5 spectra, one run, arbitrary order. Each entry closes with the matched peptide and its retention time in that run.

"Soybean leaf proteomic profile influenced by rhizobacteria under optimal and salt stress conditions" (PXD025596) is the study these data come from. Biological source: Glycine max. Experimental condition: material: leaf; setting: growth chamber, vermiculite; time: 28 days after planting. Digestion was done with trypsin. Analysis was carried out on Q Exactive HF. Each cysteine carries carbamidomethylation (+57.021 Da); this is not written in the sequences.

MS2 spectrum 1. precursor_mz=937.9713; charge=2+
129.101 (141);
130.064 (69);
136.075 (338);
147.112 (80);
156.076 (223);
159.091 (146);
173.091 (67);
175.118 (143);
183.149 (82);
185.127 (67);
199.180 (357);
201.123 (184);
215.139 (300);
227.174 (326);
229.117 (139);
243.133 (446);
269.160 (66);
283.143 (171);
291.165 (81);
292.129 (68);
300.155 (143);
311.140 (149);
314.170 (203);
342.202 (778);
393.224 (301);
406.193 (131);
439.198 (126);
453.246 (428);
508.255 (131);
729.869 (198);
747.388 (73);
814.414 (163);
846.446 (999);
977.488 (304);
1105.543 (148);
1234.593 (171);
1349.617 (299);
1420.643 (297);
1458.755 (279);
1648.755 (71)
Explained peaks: 175.118: y(1), 393.224: y(3), 508.255: y(4), 846.446: y(7), 977.488: y(8), 1105.543: y(9), 1234.593: y(10), 1349.617: y(11), 1420.643: y(12), 1648.755: y(14), 227.174: b(2), 342.202: b(3), 199.180: a(2), 185.127: int(IA), 201.123: int(LD-CO), 229.117: int(LD), 300.155: int(DIA)
Assignment: LLDIADEQMPLQDAFR (very high, 99%)
Eluted at 114.7 min

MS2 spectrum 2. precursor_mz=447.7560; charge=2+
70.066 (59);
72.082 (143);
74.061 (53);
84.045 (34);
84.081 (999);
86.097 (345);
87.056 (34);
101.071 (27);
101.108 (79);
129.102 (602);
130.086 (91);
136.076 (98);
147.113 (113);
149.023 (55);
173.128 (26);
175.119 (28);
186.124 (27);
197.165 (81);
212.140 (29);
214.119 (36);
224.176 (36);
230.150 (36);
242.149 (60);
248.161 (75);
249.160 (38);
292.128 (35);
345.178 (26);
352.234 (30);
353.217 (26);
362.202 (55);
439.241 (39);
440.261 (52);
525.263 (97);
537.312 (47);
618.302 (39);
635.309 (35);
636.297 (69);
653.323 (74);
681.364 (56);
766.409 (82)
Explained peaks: 147.113: y(1), 248.161: y(2), 362.202: y(3), 525.263: y(4), 653.323: y(5), 766.409: y(6), 129.102: y(1)-H2O, 130.086: y(1)-NH3, 230.150: y(2)-H2O, 345.178: y(3)-NH3, 635.309: y(5)-H2O, 636.297: y(5)-NH3, 224.176: b(2)-H2O, 352.234: b(3)-H2O, 353.217: b(3)-NH3, 101.108: a(1), 439.241: p-NH3^2, 74.061: imm(T), 84.045: imm(Q-NH3), 84.081: imm(K-NH3), 86.097: imm(L/I), 87.056: imm(N), 101.071: imm(Q), 136.076: imm(Y)
Assignment: KLQYNTK (very high, 99%)
Eluted at 33.1 min

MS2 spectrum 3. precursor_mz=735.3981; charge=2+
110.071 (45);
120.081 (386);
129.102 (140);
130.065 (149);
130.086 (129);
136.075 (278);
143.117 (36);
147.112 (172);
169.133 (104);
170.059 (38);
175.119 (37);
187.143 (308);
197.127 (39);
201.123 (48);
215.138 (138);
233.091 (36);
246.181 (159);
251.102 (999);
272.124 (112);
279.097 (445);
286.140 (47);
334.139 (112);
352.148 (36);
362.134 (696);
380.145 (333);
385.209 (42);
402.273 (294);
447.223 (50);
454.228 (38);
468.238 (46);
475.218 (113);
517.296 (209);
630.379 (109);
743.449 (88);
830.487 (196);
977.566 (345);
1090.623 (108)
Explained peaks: 147.112: y(1), 246.181: y(2), 402.273: y(4), 517.296: y(5), 630.379: y(6), 977.566: y(9), 279.097: b(2), 380.145: b(3), 129.102: y(1)-H2O, 130.086: y(1)-NH3, 362.134: b(3)-H2O, 475.218: b(4)-H2O, 251.102: a(2), 352.148: a(3), 187.143: int(TI-CO), 197.127: int(TI-H2O), 201.123: int(SL), 215.138: int(TI), 272.124: int(DGV), 286.140: int(IDG), 385.209: int(IDGV), 120.081: imm(F), 136.075: imm(Y)
Assignment: DYTIFSLIDGVVK (very high, 99%)
Eluted at 143.4 min

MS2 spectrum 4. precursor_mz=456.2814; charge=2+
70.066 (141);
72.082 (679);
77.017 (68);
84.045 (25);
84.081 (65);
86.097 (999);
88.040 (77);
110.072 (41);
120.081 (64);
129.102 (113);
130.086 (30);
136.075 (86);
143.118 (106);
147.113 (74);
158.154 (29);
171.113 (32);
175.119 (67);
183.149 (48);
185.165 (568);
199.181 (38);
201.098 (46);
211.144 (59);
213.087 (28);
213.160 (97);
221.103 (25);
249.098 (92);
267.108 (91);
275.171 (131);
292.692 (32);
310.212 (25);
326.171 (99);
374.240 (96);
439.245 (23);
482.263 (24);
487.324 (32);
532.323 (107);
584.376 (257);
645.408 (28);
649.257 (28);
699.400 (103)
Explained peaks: 147.113: y(1), 275.171: y(3), 374.240: y(4), 487.324: y(5), 584.376: y(6), 292.692: y(6)^2, 699.400: y(7), 213.160: b(2), 129.102: y(1)-H2O, 130.086: y(1)-NH3, 185.165: a(2), 183.149: int(PL-CO), 211.144: int(PL), 213.087: int(DP), 310.212: int(PLV), 326.171: int(IDP), 70.066: imm(P), 72.082: imm(V), 84.081: imm(K-NH3), 86.097: imm(L/I), 88.040: imm(D)
Assignment: VIDPLVGAK (very high, 99%)
Eluted at 72.6 min

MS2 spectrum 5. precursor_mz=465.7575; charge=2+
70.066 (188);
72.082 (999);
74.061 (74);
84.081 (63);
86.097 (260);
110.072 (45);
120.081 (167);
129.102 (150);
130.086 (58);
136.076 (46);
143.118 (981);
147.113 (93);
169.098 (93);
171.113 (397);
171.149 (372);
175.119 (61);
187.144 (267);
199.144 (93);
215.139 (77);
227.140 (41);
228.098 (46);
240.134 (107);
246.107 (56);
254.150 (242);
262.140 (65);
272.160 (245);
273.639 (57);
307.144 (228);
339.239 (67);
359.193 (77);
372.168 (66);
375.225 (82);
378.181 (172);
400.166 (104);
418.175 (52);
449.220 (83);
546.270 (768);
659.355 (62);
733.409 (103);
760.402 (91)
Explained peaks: 147.113: y(1), 307.144: y(2), 378.181: y(3), 449.220: y(4), 546.270: y(5), 273.639: y(5)^2, 659.355: y(6), 760.402: y(7), 171.113: b(2), 272.160: b(3), 129.102: y(1)-H2O, 130.086: y(1)-NH3, 254.150: b(3)-H2O, 143.118: a(2), 169.098: int(PA), 187.144: int(TL-CO), 215.139: int(TL), 240.134: int(PAA), 400.166: int(PAAC), 70.066: imm(P), 72.082: imm(V), 74.061: imm(T), 84.081: imm(K-NH3), 86.097: imm(L/I)
Assignment: AVTLPAACK (very high, 99%)
Eluted at 55.6 min